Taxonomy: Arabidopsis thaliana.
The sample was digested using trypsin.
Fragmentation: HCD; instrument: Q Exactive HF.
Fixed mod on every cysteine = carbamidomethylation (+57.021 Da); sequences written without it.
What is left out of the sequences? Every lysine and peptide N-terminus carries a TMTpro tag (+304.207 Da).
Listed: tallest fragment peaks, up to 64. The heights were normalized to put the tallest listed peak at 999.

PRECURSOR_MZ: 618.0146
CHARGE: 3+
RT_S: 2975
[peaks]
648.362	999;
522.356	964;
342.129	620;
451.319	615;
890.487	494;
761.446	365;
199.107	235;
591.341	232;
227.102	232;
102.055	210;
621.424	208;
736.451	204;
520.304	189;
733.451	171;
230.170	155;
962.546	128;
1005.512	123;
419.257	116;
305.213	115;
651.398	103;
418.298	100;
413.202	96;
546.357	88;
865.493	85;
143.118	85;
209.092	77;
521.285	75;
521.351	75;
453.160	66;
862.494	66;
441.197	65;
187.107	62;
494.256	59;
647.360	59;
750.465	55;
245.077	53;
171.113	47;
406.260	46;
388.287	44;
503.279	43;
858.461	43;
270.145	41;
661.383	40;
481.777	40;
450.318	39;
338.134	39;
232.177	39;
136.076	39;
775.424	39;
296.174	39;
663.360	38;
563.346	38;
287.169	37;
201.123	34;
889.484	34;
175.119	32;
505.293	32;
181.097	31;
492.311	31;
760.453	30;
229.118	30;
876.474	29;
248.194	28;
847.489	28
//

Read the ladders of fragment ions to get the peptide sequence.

Precursor m/z 618.0146 at 3+ works out to 1851.022 Da neutral mass.

Series: y; read from: C-terminus; start: water plus a proton (19.018):
y1 451.319: +432.301 = K(+304.21)
y2 522.356: +71.037 = A
y3 621.424: +99.068 = V
y4 736.451: +115.027 = D
y5 865.493: +129.042 = E
y6 962.546: +97.053 = P
Taking the last y ion from MH+ leaves 889.48 = an unassigned stretch

Reading from the N-terminal end, the b series starts at a proton (1.007):
b1 419.257: +418.250 = N with the terminal +304.21
b2 520.304: +101.047 = T
b3 591.341: +71.037 = A
b4 648.362: +57.021 = G
b5 761.446: +113.084 = L/I
b6 890.487: +129.041 = E

The peptide in the match is NTAGIEPEDVAK, at 1851.023 Da by calculation. Note that the steps do not separate L from I.

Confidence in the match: 0.99
Explained peaks: 648.362 is b4; 522.356 is y2; 342.129 is internal PED; 451.319 is y1; 890.487 is b6; 761.446 is b5; 199.107 is internal EP-28; 591.341 is b3; 227.102 is internal EP; 102.055 is immonium E; 621.424 is y3; 736.451 is y4; 520.304 is b2; 733.451 is a5; 962.546 is y6; 419.257 is b1; 305.213 is intact tag; 865.493 is y5; 143.118 is internal GI-28; 209.092 is internal EP-18; 862.494 is a6; 441.197 is internal PEDV; 245.077 is internal ED; 171.113 is internal GI; 503.279 is b2-17; 481.777 is y6^2; 563.346 is a3; 492.311 is a2; 847.489 is y5-18